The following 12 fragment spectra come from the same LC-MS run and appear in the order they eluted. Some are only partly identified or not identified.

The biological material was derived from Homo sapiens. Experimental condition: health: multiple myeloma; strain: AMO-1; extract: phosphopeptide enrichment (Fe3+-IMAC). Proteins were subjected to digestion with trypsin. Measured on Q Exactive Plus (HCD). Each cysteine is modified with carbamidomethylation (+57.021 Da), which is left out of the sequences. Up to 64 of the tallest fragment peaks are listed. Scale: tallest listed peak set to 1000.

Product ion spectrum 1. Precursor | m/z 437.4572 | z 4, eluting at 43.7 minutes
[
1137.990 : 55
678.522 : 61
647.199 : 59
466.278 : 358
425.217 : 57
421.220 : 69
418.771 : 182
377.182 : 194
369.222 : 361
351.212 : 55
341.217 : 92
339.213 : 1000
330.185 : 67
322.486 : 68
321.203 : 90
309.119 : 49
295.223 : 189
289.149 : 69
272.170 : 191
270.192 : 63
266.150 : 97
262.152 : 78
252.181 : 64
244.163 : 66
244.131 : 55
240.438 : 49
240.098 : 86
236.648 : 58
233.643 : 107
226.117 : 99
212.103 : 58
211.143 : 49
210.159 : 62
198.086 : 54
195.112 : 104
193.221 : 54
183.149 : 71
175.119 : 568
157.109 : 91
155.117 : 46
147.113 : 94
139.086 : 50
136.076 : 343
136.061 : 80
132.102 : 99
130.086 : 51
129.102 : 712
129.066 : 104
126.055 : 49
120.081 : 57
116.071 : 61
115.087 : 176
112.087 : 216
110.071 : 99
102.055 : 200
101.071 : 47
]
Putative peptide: QQS(ph)IEDKEDKPPPR - 90%
Precursor error: +0.7 ppm
Backbone bonds with an ion: 4 of 13
Organism: Homo sapiens
Observed mass: 1745.800 Da
Peak identities: 101.071 (a1), 102.055 (immonium E), 112.087 (immonium R-NH3), 157.109 (y1-H2O), 175.119 (y1), 233.643 (y4^2), 240.098 (b2-NH3), 272.170 (y2), 351.212 (y3-H2O), 369.222 (y3), 466.278 (y4)

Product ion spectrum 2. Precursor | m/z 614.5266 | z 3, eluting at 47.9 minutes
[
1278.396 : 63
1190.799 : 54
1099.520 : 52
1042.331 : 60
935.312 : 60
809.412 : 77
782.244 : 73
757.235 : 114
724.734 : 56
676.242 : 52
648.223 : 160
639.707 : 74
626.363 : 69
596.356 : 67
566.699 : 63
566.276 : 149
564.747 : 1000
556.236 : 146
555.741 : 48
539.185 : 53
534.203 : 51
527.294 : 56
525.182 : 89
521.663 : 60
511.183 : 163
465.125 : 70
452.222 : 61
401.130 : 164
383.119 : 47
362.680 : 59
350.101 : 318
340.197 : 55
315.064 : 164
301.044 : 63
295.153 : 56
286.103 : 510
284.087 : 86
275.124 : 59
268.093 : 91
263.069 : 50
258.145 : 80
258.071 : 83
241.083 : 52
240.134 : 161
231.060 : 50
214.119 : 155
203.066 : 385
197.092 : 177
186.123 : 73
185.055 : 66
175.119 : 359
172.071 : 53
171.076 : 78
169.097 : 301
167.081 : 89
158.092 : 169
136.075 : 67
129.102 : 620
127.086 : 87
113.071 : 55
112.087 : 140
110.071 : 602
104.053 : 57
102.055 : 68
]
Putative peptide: VNGDDHHEEDMDM(ox)S(ph)D - 75% or VNGDDHHEEDM(ox)DMS(ph)D - 15%
These differ only in where the modification sits.
Organism: Homo sapiens
Observed mass: 1840.558 Da
Peak identities (best match): 102.055 (immonium E), 104.053 (immonium M), 110.071 (immonium H), 186.123 (a2), 197.092 (b2-NH3), 203.066 (y2-H3PO4), 214.119 (b2), 301.044 (y2), 350.101 (y3-H3PO4), 465.125 (y4-H3PO4)

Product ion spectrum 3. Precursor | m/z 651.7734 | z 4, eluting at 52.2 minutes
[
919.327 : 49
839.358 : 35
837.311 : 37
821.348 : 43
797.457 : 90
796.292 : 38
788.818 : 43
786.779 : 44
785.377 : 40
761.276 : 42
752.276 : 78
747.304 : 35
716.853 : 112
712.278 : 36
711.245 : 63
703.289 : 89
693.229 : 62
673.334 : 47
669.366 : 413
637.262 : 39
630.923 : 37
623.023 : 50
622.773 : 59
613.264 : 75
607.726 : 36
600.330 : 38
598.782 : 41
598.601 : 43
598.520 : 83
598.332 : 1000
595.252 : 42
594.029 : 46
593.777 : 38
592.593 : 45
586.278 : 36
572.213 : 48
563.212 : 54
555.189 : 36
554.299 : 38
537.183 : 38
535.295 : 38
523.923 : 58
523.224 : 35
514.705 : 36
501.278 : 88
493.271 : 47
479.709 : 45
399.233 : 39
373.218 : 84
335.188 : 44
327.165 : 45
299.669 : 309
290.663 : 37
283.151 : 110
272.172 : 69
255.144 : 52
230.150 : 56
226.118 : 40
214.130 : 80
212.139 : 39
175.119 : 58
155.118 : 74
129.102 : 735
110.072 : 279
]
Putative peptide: RGS(ph)SSSS(ph)PEHSASSDSTKAPQTPR - 55% or RGS(ph)SSS(ph)SPEHSASSDSTKAPQTPR - 10% or RGSS(ph)SSS(ph)PEHSASSDSTKAPQTPR - 10% or RGS(ph)S(ph)SSSPEHSASSDSTKAPQTPR - 5% or other - 20%
These differ only in where the modification sits.
Observed mass: 2603.064 Da
Peak identities (best match): 110.072 (immonium H), 175.119 (y1), 212.139 (internal-TK-H2O), 214.130 (b2), 226.118 (internal-PQ), 230.150 (internal-TK), 255.144 (y2-NH3), 272.172 (y2), 283.151 (b3-H3PO4), 290.663 (y5-H2O^2), 299.669 (y5^2), 327.165 (internal-PQT), 335.188 (y6^2), 373.218 (y3), 399.233 (y7^2), 493.271 (y9^2), 501.278 (y4), 523.923 (y15^3), 537.183 (b5-H2O), 555.189 (b5), 598.332 (y5), 669.366 (y6), 673.334 (y13^2), 711.245 (b7-H3PO4), 716.853 (y14^2), 761.276 (b15-H3PO4^2), 785.377 (y15^2), 797.457 (y7)

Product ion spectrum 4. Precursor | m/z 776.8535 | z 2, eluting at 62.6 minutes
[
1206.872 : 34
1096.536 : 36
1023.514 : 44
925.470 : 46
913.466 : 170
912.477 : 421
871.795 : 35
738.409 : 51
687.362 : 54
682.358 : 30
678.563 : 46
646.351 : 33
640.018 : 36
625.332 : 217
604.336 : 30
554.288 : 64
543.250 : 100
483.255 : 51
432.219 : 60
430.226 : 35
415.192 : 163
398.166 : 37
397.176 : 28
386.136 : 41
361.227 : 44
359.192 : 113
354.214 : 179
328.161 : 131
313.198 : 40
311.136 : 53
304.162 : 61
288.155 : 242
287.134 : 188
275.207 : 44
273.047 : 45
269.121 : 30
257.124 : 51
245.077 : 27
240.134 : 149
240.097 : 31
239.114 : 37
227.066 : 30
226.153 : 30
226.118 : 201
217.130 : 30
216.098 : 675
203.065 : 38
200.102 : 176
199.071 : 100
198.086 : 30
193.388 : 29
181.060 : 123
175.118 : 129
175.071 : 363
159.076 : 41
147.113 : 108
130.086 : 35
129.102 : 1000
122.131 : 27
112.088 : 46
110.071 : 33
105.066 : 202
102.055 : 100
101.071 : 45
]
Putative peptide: SQAQQPQKEAALS(ph)S - 70% or SQAQQPQKEAALSS(ph) - 25%
These differ only in where the modification sits.
Organism: Homo sapiens
Observed mass: 1551.692 Da
Peak identities (best match): 101.071 (immonium Q), 102.055 (immonium E), 175.071 (y2-H3PO4), 198.086 (b2-H2O), 199.071 (b2-NH3), 216.098 (b2), 269.121 (b3-H2O), 273.047 (y2), 287.134 (b3), 288.155 (y3-H3PO4), 328.161 (internal-QAQ), 354.214 (internal-PQK), 359.192 (y4-H3PO4), 386.136 (y3), 398.166 (b4-NH3), 415.192 (b4), 430.226 (y5-H3PO4), 483.255 (internal-PQKE), 543.250 (b5), 554.288 (internal-PQKEA), 625.332 (internal-PQKEAA), 687.362 (y7-H3PO4), 912.477 (y9-H3PO4), 1096.536 (b10)

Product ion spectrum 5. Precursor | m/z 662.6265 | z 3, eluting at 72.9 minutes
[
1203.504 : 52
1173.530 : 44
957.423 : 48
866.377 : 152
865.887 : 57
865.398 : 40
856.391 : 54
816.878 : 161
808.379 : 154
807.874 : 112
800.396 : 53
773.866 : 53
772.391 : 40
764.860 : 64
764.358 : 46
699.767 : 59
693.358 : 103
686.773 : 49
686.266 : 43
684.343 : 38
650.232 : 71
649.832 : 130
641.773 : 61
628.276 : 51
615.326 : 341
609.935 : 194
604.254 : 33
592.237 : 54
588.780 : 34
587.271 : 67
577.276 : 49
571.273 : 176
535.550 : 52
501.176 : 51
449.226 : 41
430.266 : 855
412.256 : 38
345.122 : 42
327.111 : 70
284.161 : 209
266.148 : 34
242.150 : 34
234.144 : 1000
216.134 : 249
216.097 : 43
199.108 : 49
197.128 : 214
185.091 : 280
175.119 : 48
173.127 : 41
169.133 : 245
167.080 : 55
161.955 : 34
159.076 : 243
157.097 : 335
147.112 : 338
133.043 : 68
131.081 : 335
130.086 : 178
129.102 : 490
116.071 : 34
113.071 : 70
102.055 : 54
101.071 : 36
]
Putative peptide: ASPSCSS(ph)PTRDSSGVPVSK - 85% or other - 15%
Precursor error: +0.8 ppm
Backbone bonds with an ion: 5 of 18
Organism: Homo sapiens
Observed mass: 1984.858 Da
Peak identities: 129.102 (y1-H2O), 130.086 (y1-NH3), 131.081 (a2), 133.043 (immonium C(cam)), 147.112 (y1), 157.097 (internal-GV), 159.076 (b2), 167.080 (internal-SP-H2O), 169.133 (internal-VP-CO), 185.091 (internal-SP), 197.128 (internal-VP), 199.108 (internal-PT), 216.134 (y2-H2O), 234.144 (y2), 266.148 (internal-PVS-H2O), 284.161 (internal-PVS), 327.111 (internal-PSC-H2O), 345.122 (internal-PSC), 412.256 (y4-H2O), 430.266 (y4), 609.935 (y17^3), 615.326 (y12^2), 649.832 (y13-H3PO4^2), 693.358 (y14-H3PO4^2), 816.878 (y16-H3PO4^2)

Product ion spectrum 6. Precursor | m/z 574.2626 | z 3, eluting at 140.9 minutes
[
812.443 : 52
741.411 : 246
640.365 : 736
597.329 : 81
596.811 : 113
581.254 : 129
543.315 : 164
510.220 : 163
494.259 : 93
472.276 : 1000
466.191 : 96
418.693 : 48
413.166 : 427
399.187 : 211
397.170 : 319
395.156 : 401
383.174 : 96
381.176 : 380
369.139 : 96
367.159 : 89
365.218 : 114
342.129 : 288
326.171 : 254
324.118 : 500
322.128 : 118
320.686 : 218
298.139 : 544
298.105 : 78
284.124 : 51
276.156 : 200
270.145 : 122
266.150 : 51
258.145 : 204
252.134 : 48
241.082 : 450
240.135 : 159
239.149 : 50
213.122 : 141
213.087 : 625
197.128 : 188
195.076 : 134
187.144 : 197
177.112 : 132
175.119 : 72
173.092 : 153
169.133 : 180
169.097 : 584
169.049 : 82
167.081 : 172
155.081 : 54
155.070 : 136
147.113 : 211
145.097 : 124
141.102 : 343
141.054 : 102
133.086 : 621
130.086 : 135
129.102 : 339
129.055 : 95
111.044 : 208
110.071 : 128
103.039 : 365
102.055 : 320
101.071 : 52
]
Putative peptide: (ac)-S(ph)ETAPAETATPAPVEK - 55% or (ac)-SET(ph)APAETATPAPVEK - 30% or (ac)-SETAPAET(ph)ATPAPVEK - 10%
These differ only in where the modification sits.
Organism: Homo sapiens
Observed mass: 1719.766 Da
Peak identities (best match): 102.055 (immonium E), 129.102 (y1-H2O), 130.086 (y1-NH3), 147.113 (y1), 240.135 (internal-APA), 241.082 (b2-H3PO4), 252.134 (internal-TAP-H2O), 258.145 (y2-H2O), 266.150 (internal-PAP), 270.145 (internal-TAP), 276.156 (y2), 298.139 (internal-PAE), 320.686 (y6^2), 326.171 (internal-PVE), 342.129 (b3-H3PO4), 365.218 (internal-PAPV), 399.187 (internal-ETAP), 413.166 (b4-H3PO4), 472.276 (y4), 494.259 (internal-PAPVE), 510.220 (b5-H3PO4), 543.315 (y5), 581.254 (b6-H3PO4), 596.811 (y12-H2O^2), 640.365 (y6), 741.411 (y7), 812.443 (y8)

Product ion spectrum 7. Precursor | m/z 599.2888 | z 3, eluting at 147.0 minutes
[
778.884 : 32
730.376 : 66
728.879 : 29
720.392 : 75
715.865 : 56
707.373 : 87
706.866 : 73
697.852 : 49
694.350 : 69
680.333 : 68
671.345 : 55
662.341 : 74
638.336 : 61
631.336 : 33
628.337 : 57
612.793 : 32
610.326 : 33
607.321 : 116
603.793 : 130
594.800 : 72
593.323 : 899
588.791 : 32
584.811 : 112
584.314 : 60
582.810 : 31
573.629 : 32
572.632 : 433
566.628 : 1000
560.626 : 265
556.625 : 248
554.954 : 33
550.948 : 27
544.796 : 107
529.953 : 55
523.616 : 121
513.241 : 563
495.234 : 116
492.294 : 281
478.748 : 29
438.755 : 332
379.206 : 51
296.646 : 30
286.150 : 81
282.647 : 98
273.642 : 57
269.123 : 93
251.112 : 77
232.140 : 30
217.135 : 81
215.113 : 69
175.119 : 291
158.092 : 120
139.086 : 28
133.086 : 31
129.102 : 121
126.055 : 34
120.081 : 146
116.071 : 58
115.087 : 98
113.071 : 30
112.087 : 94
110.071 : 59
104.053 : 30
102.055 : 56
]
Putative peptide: ERASS(ph)PPDRIDIFGR - 90% or ERAS(ph)SPPDRIDIFGR - 10%
These differ only in where the modification sits.
Precursor error: +1.8 ppm
Backbone bonds with an ion: 10 of 14
Organism: Homo sapiens
Observed mass: 1794.845 Da
Peak identities (best match): 102.055 (a1), 112.087 (immonium R-NH3), 120.081 (immonium F), 158.092 (y1-NH3), 175.119 (y1), 215.113 (y2-NH3), 232.140 (y2), 269.123 (b2-NH3), 286.150 (b2), 379.206 (y3), 438.755 (y7^2), 492.294 (y4), 513.241 (b5-H3PO4), 544.796 (y9^2), 566.628 (prec-H3PO4^3), 584.314 (y10-H2O^2), 584.811 (y10-NH3^2), 593.323 (y10^2), 603.793 (b11-H3PO4^2), 607.321 (y5), 671.345 (y12-H3PO4^2), 694.350 (internal-PPDRID), 706.866 (y13-H3PO4^2), 707.373 (y13-H3PO4^2 13C), 720.392 (y6)

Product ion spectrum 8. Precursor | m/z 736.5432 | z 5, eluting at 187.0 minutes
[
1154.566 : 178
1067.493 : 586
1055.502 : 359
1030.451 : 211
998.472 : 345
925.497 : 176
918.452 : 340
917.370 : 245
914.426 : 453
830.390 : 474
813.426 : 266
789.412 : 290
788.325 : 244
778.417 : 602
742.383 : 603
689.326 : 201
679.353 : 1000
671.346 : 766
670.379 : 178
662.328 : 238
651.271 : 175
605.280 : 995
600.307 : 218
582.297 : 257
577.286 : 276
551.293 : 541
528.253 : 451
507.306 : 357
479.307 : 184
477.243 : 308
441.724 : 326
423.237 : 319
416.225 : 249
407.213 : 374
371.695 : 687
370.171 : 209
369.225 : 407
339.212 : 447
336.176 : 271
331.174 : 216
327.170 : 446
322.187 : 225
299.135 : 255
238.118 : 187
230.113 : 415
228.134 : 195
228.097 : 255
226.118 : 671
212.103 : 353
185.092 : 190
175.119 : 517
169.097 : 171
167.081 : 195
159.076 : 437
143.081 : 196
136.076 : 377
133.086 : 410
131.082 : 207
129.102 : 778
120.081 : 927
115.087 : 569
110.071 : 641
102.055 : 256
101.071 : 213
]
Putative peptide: RSTAPSAAAS(ph)ASASAAASSPAGGGAEALELLEHCGVCR - 85% or other - 15%
Precursor error: +6.3 ppm
Backbone bonds with an ion: 12 of 37
Organism: Homo sapiens
Observed mass: 3677.680 Da
Peak identities: 102.055 (immonium E), 110.071 (immonium H), 175.119 (y1), 212.103 (internal-SAA-H2O), 226.118 (internal-PAG), 230.113 (internal-SAA), 327.170 (b7-H2O^2), 336.176 (b7^2), 371.695 (b8^2), 407.213 (b9^2), 416.225 (b4), 441.724 (b10-H3PO4^2), 477.243 (b11-H3PO4^2), 582.297 (b6-H2O), 600.307 (b6), 651.271 (y5), 671.346 (b7), 742.383 (b8), 788.325 (y6), 813.426 (b9), 914.426 (y17^2), 917.370 (y7), 998.472 (y19^2), 1030.451 (y8)

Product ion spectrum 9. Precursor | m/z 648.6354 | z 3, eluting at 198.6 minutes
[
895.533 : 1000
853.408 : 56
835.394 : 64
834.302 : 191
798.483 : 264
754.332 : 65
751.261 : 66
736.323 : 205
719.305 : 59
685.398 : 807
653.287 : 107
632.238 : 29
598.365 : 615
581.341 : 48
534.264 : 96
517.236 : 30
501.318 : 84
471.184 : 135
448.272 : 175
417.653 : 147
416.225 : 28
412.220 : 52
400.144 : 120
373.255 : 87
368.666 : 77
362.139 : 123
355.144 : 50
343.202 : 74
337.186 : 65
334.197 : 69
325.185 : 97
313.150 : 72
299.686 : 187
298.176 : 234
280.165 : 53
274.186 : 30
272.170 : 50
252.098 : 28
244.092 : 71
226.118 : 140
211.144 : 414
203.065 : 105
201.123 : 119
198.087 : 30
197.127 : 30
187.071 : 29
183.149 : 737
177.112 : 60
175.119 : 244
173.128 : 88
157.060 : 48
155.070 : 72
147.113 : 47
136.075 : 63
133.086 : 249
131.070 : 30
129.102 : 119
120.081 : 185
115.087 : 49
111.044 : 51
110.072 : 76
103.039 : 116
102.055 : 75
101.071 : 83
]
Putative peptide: SDS(ph)QAS(ph)LTVPLSPQVVR - 55% or SDS(ph)QASLT(ph)VPLSPQVVR - 30% or S(ph)DSQAS(ph)LTVPLSPQVVR - 5%
These differ only in where the modification sits.
Organism: Homo sapiens
Observed mass: 1942.884 Da
Peak identities (best match): 101.071 (immonium Q), 173.128 (internal-TV-CO), 175.119 (y1), 183.149 (internal-PL-CO), 197.127 (internal-VP), 201.123 (internal-TV), 203.065 (b2), 211.144 (internal-PL), 226.118 (internal-PQ), 274.186 (y2), 280.165 (internal-TVP-H2O), 298.176 (internal-TVP), 299.686 (y5^2), 313.150 (internal-SPQ), 325.185 (internal-PQV), 334.197 (y6-H2O^2), 343.202 (y6^2), 373.255 (y3), 400.144 (b4-H3PO4), 412.220 (internal-SPQV), 448.272 (y8^2), 471.184 (b5-H3PO4), 501.318 (y4), 581.341 (y5-NH3), 598.365 (y5), 685.398 (y6), 751.261 (b7-H3PO4), 798.483 (y7), 895.533 (y8)

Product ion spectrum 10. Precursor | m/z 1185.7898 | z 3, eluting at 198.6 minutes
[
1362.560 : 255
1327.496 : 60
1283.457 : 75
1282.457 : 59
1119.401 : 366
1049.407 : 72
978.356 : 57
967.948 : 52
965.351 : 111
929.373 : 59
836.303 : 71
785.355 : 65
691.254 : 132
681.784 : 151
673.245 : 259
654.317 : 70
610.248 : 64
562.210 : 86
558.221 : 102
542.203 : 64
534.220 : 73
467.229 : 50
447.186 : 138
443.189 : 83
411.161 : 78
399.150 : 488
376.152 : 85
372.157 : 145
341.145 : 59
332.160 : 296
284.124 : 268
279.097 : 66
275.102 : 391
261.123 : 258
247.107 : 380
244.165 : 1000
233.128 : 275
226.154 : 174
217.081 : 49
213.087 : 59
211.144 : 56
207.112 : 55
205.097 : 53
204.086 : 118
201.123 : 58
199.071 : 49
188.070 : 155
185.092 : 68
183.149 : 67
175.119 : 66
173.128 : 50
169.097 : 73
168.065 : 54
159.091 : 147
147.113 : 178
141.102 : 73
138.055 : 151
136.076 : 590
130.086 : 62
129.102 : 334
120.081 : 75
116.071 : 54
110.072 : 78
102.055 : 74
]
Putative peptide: (ac)-S(ph)YPADDYESEAAYDPYAYPSDYDMHTGDPK - 80% or other - 20%
Observed mass: 3554.348 Da
Peak identities: 102.055 (immonium E), 110.072 (immonium H), 129.102 (y1-H2O), 130.086 (y1-NH3), 136.076 (immonium Y), 147.113 (y1), 226.154 (y2-H2O), 244.165 (y2), 275.102 (b2-H3PO4), 284.124 (internal-PAD), 332.160 (internal-YPA), 372.157 (b3-H3PO4), 376.152 (internal-YDP), 399.150 (internal-PADD), 411.161 (internal-HTGD), 443.189 (b4-H3PO4), 447.186 (internal-YPAD), 558.221 (b5-H3PO4), 562.210 (internal-PADDY), 654.317 (y6), 673.245 (b6-H3PO4), 681.784 (y12^2), 691.254 (internal-PADDYE), 785.355 (y7), 836.303 (b7-H3PO4), 965.351 (b8-H3PO4), 1362.560 (y12)

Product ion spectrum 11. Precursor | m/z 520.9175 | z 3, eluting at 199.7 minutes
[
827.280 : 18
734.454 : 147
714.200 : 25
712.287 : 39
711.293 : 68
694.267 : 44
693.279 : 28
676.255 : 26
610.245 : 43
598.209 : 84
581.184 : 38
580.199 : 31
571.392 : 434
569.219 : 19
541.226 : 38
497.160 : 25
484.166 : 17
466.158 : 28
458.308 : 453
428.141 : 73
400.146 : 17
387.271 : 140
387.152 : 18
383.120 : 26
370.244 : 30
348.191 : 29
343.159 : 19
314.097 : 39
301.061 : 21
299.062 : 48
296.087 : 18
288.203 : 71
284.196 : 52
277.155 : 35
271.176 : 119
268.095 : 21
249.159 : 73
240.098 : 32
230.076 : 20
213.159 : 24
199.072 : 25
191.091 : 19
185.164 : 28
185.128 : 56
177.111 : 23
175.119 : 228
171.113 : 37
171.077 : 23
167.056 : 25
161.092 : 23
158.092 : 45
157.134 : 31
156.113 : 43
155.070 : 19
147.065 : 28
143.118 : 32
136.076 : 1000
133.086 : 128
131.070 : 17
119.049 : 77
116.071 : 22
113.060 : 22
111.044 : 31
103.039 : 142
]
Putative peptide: TS(ph)SEDNLYLAVLR - 50% or TSS(ph)EDNLYLAVLR - 25% or T(ph)SSEDNLYLAVLR - 20%
These differ only in where the modification sits.
Organism: Homo sapiens
Observed mass: 1559.731 Da
Peak identities (best match): 136.076 (immonium Y), 143.118 (internal-AV-CO), 157.134 (internal-LA-CO), 158.092 (y1-NH3), 171.077 (b2-H3PO4), 171.113 (internal-AV), 175.119 (y1), 185.128 (internal-LA), 185.164 (internal-VL-CO), 213.159 (internal-VL), 230.076 (internal-DN), 249.159 (internal-LY-CO), 271.176 (y2-NH3), 277.155 (internal-LY), 284.196 (internal-LAV), 288.203 (y2), 343.159 (internal-DNL), 348.191 (internal-YLA), 370.244 (y3-NH3), 387.152 (b4-H3PO4), 387.271 (y3), 458.308 (y4), 571.392 (y5), 714.200 (b6), 734.454 (y6), 827.280 (b7)

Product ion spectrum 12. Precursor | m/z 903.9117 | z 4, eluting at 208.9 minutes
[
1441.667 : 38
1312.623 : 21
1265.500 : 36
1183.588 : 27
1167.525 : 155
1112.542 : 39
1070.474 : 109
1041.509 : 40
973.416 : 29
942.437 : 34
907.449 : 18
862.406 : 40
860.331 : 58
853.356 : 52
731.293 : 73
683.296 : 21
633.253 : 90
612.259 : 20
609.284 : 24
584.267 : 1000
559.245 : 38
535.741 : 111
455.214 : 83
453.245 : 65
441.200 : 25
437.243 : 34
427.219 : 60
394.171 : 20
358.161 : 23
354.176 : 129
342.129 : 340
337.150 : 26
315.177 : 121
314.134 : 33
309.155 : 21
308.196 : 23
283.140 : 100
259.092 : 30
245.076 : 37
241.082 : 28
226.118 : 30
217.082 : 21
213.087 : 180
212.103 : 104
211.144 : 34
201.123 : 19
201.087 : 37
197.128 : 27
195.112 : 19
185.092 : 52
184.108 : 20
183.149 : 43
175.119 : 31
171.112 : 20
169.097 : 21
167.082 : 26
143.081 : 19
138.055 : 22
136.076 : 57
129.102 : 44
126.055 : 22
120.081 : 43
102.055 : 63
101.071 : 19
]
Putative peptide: LGLGIDEDEVAAEEPNAAVPDEIPPLEGDEDAS(ph)R - 90%
Precursor error: +3.8 ppm
Backbone bonds with an ion: 9 of 33
Organism: Homo sapiens
Observed mass: 3611.618 Da
Peak identities: 102.055 (immonium E), 143.081 (internal-AA), 171.112 (b2), 175.119 (y1), 183.149 (internal-IP-CO), 184.108 (internal-PN-CO), 185.092 (internal-PD-CO), 195.112 (internal-PP), 197.128 (internal-VP), 201.087 (internal-AE), 211.144 (internal-IP), 212.103 (internal-PN), 213.087 (internal-PD), 217.082 (internal-DE-CO), 241.082 (internal-EE-H2O), 245.076 (internal-DE), 259.092 (internal-EE), 283.140 (internal-PNA), 308.196 (internal-IPP), 315.177 (y3-H3PO4), 342.129 (internal-PDE), 354.176 (internal-PNAA), 358.161 (internal-IDE), 441.200 (internal-VPDE), 453.245 (internal-PNAAV), 455.214 (internal-PDEI), 535.741 (y10-H3PO4^2), 559.245 (y5-H3PO4), 584.267 (y11-H3PO4^2), 609.284 (internal-PPLEGD), 633.253 (y11^2), 731.293 (y7-H3PO4), 860.331 (y8-H3PO4), 942.437 (b9), 973.416 (y9-H3PO4), 1041.509 (b10), 1070.474 (y10-H3PO4), 1112.542 (b11), 1167.525 (y11-H3PO4), 1183.588 (b12), 1265.500 (y11), 1312.623 (b13), 1441.667 (b14)